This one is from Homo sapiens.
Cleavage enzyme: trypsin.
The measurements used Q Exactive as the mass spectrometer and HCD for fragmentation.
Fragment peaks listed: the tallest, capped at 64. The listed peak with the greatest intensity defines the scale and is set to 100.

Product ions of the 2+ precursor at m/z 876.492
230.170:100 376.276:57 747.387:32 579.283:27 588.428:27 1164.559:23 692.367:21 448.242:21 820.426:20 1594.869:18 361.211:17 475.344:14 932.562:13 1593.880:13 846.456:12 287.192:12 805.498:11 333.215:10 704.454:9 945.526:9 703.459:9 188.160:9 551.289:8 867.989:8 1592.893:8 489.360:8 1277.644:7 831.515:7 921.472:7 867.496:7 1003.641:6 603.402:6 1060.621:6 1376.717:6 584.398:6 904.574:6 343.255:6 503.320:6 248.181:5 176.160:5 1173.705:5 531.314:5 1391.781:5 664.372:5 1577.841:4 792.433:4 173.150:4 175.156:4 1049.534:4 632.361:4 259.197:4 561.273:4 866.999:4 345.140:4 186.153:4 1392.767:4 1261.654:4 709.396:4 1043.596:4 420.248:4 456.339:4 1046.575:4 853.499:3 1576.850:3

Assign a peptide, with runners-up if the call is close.
- [+229.1629]-MSMLQTQDLVK[+229.1629] (0.99)

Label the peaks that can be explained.
376.28 y1 | 475.34 y2 | 588.43 y3 | 703.46 y4 | 831.52 y5 | 932.56 y6 | 1060.62 y7 | 1173.71 y8 | 1391.78 y10 | 361.21 b1 | 448.24 b2 | 579.28 b3 | 692.37 b4 | 820.43 b5 | 921.47 b6 | 1049.53 b7 | 1164.56 b8 | 1277.64 b9 | 1376.72 b10 | 1043.60 y7-NH3 | 561.27 b3-H2O | 333.22 a1 | 420.25 a2 | 551.29 a3 | 664.37 a4 | 792.43 a5 | 867.50 parent-H2O^2 | 345.14 internal-TQD | 230.17 tag ion

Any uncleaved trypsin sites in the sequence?
Missed cleavages: none.

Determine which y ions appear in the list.
y1, y2, y3, y4, y5, y6, y7, y8 and y10.

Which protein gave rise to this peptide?
Delta(3,5)-Delta(2,4)-dienoyl-CoA isomerase, mitochondrial (ECH1, Q13011), residues 299 to 309.

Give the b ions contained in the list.
b1, b2, b3, b4, b5, b6, b7, b8, b9 and b10.